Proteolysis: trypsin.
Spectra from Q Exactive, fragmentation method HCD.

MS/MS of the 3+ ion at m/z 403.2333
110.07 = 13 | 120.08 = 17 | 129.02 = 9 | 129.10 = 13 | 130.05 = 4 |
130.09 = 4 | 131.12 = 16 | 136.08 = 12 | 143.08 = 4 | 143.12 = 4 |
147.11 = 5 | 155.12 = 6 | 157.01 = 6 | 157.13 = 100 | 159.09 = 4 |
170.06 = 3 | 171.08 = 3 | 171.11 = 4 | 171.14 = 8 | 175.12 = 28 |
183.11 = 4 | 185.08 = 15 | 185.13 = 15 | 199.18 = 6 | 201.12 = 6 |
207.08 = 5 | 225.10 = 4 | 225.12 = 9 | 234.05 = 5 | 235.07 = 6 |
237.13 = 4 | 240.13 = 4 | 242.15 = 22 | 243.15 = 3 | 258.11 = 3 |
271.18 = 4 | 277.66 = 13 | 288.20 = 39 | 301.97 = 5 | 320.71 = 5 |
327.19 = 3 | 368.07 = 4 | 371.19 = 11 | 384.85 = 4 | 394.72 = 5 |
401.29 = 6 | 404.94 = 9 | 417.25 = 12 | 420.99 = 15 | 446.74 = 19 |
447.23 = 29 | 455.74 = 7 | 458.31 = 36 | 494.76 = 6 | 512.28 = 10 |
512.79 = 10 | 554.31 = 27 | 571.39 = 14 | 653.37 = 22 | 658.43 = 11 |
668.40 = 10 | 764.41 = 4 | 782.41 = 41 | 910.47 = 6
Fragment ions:
  175.12 y1
  288.20 y2
  417.25 y3
  554.31 y4
  277.66 y4++
  653.37 y5
  327.19 y5++
  782.41 y6
  910.47 y7
  455.74 y7++
  512.28 y8++
  185.13 b2
  271.18 y2-NH3
  764.41 y6-H2O
  446.74 y7-H2O++
  447.23 y7-NH3++
  157.13 a2
  237.13 VH internal
  242.15 LQ internal
  258.11 QE internal
  371.19 LQE internal
  110.07 H immonium
  512.79 y8++ iso1
Sequence: AILQEVHEIR
Probability: 0.99
Bonds covered: 8 of 9
Species: Verticillium dahliae